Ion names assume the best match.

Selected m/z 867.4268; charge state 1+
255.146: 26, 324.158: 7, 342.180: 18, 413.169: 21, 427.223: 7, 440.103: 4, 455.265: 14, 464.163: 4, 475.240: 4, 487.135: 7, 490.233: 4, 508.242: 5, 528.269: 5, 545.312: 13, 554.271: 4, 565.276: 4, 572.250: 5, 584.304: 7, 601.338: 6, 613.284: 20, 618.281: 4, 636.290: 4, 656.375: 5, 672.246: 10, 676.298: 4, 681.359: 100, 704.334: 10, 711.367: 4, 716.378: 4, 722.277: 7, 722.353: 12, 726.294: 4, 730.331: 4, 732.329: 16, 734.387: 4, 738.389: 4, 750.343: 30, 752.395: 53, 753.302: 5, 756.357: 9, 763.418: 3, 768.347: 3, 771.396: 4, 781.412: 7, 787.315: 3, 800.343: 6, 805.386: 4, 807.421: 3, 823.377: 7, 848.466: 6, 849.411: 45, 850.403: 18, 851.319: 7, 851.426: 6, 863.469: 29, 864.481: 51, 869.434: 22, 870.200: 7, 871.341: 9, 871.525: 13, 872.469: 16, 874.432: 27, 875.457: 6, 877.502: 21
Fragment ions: 255.146 [y2 +HV], 342.180 [y3 +S], 455.265 [y4 +L], 584.304 [y5 +E], 681.359 [y6 +P], 752.395 [y7 +A], 413.169 [b4], 613.284 [b6 +LS], 750.343 [b7 +H], 734.387 [y7-18], 508.242 [b5-18], 732.329 [b7-18], 722.353 [a7], 849.411 [p-18], 850.403 [p-17], 427.223 [int(PELS)]
Top hit: DAPELSHV (high, 99%)
Modified residues: none
Elemental formula: C37H58N10O14
Calculated monoisotopic mass: 866.4134 Da
Mass error: +7.1 ppm
Intensity explained: 49%
Cleavages seen: 7 of 7
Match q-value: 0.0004
Protein: Phosphatidylinositol 4-kinase alpha (PI4KA, P42356)
Protein's organism: Homo sapiens
Measured neutral mass: 866.420 Da

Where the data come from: Taxonomy: Homo sapiens. Conditions of this sample: material: pancreatic islets; clinical group: non-diabetic donor; treatment: none (untreated); extract: HLA class I-bound peptides (W6/32 immunoprecipitation). No digest: the peptides were measured without adding a protease. Recorded on timsTOF SCP.